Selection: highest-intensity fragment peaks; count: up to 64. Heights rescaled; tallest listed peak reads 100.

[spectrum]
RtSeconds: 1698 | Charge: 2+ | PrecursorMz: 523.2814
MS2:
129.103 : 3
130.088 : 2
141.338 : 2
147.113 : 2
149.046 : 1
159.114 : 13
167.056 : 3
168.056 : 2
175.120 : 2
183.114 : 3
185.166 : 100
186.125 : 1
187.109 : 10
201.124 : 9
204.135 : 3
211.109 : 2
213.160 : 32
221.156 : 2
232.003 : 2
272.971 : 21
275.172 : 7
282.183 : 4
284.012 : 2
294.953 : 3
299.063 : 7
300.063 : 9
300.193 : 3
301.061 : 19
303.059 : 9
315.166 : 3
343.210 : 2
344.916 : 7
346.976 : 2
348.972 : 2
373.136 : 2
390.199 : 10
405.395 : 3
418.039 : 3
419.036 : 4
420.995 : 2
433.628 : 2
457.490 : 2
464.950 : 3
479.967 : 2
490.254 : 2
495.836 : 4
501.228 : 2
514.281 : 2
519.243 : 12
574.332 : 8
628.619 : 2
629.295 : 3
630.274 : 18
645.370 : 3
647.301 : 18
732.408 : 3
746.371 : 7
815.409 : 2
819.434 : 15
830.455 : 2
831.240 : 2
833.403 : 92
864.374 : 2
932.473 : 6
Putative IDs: {"LVSVQEDAGK": "99%"}
Modified residues: none; Molecular formula: C44H76N12O17; Precursor mass error: +3.0 ppm; Cleavages seen: 9 of 9; From protein: 1-phosphatidylinositol 3-phosphate 5-kinase (PIKFYVE, Q9Y2I7); Protein positions: 289-298; Observed mass: 1044.548 Da
Assignments: 147.113: y1 +K, 204.135: y2 +G, 275.172: y3 +A, 390.199: y4 +D, 519.243: y5 +E, 647.301: y6 +Q, 746.371: y7 +V, 833.403: y8 +S, 932.473: y9 +V, 213.160: b2 +LV, 300.193: b3 +S, 129.103: y1-18, 130.088: y1-17, 186.125: y2-18, 187.109: y2-17, 501.228: y5-18, 629.295: y6-18, 630.274: y6-17, 282.183: b3-18, 185.166: a2, 514.281: prec-18^2, 315.166: int SVQ, 373.136: int QED

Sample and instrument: The material is from Homo sapiens. Peptides were produced with trypsin as the protease. Acquired with HCD fragmentation.